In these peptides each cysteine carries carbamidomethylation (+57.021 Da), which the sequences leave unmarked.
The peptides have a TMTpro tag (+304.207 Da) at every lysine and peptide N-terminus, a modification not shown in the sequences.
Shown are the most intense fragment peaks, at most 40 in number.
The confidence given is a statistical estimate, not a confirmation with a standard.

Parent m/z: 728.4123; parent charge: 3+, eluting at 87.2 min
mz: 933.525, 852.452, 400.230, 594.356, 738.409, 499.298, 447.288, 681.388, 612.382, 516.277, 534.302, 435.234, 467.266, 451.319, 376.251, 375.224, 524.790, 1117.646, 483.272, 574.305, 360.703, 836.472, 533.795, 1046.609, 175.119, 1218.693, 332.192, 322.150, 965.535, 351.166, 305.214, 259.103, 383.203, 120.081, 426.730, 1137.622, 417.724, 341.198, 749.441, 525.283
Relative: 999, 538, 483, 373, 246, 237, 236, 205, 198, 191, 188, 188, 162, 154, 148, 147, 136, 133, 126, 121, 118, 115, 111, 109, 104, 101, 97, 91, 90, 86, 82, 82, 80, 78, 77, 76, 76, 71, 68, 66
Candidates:
1. AAFSGNLTALPSHLVPAGR | secure
PTMs: only the fixed ones
Matched intensity: 80%
Backbone bonds with an ion: 16 of 18
Residues whose order the peaks leave open: P16-G18
Interpreted peaks: 120.081 Imm-F, 175.119 y1, 259.103 int SGN, 305.214 tag ion, 322.150 int PSH, 375.224 y7++, 376.251 b1, 383.203 y4-NH3, 400.230 y4, 435.234 int LPSH, 447.288 b2, 467.266 y9++, 499.298 y5, 534.302 int PSHLV, 594.356 b3, 612.382 y6, 681.388 b4, 738.409 b5, 749.441 y7, 836.472 y8, 852.452 b6, 933.525 y9, 965.535 b7, 1046.609 y10, 1117.646 y11, 1137.622 b9, 1218.693 y12

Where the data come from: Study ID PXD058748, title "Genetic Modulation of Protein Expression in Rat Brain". Sample from Rattus norvegicus. The sample: material: whole brain. Digest: trypsin. The spectra come from Orbitrap Fusion, and fragmentation was by HCD.